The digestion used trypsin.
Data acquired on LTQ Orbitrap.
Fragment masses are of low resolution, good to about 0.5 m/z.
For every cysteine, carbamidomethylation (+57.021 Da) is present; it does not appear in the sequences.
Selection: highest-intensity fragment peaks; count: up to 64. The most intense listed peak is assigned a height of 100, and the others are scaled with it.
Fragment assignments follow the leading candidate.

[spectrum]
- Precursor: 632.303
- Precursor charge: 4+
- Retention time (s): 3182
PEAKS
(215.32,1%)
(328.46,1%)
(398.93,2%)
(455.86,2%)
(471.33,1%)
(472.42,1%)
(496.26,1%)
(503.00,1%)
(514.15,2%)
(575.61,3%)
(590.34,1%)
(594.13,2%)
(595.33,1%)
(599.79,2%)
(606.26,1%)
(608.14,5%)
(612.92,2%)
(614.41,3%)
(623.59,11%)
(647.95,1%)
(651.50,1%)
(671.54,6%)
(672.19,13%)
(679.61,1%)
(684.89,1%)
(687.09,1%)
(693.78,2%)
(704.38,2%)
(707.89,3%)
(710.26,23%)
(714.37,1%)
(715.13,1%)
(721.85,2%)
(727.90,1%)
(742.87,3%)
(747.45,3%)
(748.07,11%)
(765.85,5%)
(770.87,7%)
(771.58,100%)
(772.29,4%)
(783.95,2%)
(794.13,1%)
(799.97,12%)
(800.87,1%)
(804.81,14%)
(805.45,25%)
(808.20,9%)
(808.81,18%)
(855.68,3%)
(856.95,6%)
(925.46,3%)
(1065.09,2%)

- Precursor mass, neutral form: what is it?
  The expression (m/z − 1.00728) × 4 evaluates to 2525.183 Da.

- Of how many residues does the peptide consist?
  The peptide is 21 residues long.

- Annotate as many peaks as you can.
  771.58 -> y19³⁺; 805.45 -> y20³⁺; 710.26 -> y17³⁺; 799.97 -> y13²⁺; 748.07 -> y18³⁺; 856.95 -> y14²⁺; 925.46 -> y15²⁺; 707.89 -> y11²⁺

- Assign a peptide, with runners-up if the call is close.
  LTALDYHNPSGFNCK[+6.0201]DETEFR[+6.0201]
Match confidence: 99%

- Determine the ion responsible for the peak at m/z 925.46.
  Ion: y15²⁺. m/z: 925.46. Corresponds to the last 15 residues (HNPSGFNCKDETEFR), charge 2+.